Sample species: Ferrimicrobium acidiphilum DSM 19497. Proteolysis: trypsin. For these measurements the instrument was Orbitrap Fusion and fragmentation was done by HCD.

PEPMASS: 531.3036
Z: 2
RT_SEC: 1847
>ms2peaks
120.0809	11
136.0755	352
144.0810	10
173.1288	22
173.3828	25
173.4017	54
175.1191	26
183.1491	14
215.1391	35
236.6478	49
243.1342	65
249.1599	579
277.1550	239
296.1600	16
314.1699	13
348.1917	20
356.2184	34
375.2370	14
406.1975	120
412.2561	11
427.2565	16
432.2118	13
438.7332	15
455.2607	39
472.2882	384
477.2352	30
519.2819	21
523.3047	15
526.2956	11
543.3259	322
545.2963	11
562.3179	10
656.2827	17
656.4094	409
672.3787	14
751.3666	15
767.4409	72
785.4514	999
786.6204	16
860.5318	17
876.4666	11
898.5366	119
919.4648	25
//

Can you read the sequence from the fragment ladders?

The 2+ precursor at m/z 531.3036 corresponds to a neutral mass of 1060.593 Da.

y series read C-terminus first; origin at water plus a proton (19.018):
y1 175.1191: +156.1013 = R
y3 375.2370: +200.1179 = tentatively L/I + S, or T + V, order unknown
y4 472.2882: +97.0512 = P
y5 543.3259: +71.0377 = A
y6 656.4094: +113.0835 = L/I
y7 785.4514: +129.0420 = possibly E
y8 898.5366: +113.0852 = L/I
How far from the last y ion to MH+? 163.06 = Y

b ladder from the N-terminus, baseline proton = 1.007:
b2 277.1550: +276.1477 = tentatively L/I + Y, order unknown
b3 406.1975: +129.0425 = possibly E
b4 519.2819: +113.0844 = L/I

So far the sequence reads YL[129.0425 Da]LAP[200.1179 Da]R, with masses in place of the unread parts. Mass does not tell L from I, so L stands for either.

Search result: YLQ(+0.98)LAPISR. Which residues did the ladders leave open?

129.0425: Q(+0.98), 129.043 by calculation
200.1179: IS, 200.116 by calculation
Whole peptide: calculated 1060.592 Da, measured 1060.593.

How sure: 99%
Fragment assignments: 175.12 is y1; 375.24 is y3; 472.29 is y4; 236.65 is y4²⁺; 543.33 is y5; 656.41 is y6; 785.45 is y7; 898.54 is y8; 277.16 is b2; 406.20 is b3; 519.28 is b4; 455.26 is y4-NH3; 526.30 is y5-NH3; 767.44 is y7-H2O; 249.16 is a2; 215.14 is internal LQ(+0.98)-CO; 243.13 is internal LQ(+0.98); 314.17 is internal Q(+0.98)LA; 356.22 is internal LQ(+0.98)L; 427.26 is internal LQ(+0.98)LA; 136.08 is immonium Y